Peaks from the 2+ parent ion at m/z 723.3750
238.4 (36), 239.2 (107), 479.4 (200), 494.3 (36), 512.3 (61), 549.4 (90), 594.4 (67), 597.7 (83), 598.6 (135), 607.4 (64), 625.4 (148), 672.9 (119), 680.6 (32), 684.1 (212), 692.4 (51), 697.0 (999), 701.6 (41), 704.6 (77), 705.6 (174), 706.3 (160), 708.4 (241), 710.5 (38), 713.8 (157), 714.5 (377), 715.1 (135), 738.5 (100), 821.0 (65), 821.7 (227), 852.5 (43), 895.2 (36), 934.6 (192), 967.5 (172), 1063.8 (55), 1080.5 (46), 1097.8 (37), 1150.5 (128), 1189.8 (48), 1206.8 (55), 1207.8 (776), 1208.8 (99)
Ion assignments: {"238.4": "y2", "239.2": "b2", "479.4": "y4", "494.3": "b5-H2O", "512.3": "b5", "594.4": "y5", "607.4": "b6-H2O", "625.4": "b6", "672.9": "y12++", "708.4": "y6", "710.5": "a7", "714.5": "parent-H2O++", "738.5": "b7", "821.7": "y7", "852.5": "b8", "934.6": "y8", "967.5": "b9", "1080.5": "b10", "1150.5": "y10", "1189.8": "y11-H2O", "1207.8": "y11", "1208.8": "y11 iso1"}
Interpretation: THGSEIINDLQGR[+6.0201]
ID confidence: confident, 99%
Monoisotopic mass: 1444.7366 Da | Matched intensity: 56% | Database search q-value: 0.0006 | Protein: Rho-associated protein kinase 2 (Rock2, P70336)

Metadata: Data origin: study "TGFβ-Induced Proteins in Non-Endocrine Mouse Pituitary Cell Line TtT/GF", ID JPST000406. The material is from Mus musculus. Sample conditions: strain: TtT/GF; material: cultured cells; silac mix: vehicle (light) and SB431542 TGFβ receptor I inhibitor (heavy); fraction: fraction 8. Peptides were produced with trypsin as the protease. The instrument was LTQ Orbitrap. Fragment masses are of low resolution, good to about 0.5 m/z.